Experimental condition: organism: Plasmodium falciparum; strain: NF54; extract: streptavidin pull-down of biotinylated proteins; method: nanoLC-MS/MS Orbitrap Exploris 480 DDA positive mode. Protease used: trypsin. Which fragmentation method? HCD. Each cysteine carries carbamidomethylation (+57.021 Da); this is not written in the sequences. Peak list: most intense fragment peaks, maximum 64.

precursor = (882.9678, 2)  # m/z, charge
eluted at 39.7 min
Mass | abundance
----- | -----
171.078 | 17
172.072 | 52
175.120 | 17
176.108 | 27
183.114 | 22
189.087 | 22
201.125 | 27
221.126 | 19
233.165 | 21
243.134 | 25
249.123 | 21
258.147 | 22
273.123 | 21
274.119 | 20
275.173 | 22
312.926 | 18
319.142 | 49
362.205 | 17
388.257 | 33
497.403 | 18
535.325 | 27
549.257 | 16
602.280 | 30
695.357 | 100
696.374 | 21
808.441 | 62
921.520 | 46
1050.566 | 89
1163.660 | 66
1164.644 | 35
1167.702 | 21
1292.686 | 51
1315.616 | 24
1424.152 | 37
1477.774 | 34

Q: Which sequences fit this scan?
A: ISSGQEIELICFLQK, near certain, 99%

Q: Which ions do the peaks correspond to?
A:
275.173	y(2)+
388.257	y(3)+
535.325	y(4)+
695.357	y(5)+
808.441	y(6)+
921.520	y(7)+
1050.566	y(8)+
1163.660	y(9)+
1292.686	y(10)+
1477.774	y(12)+
201.125	b(2)+
602.280	b(6)+
258.147	y(2)-NH3+
183.114	b(2)-H2O+
243.134	internal EI
273.123	internal SGQ

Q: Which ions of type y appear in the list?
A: y2, y3, y4, y5, y6, y7, y8, y9, y10 and y12.

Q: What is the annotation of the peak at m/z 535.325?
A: The peak at m/z 535.325 is assigned to y(4)+, which represents the last 4 residues (FLQK), charge 1+.

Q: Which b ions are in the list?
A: b2 and b6.

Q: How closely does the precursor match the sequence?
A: The expected m/z is 882.9637, making the error +4.7 ppm.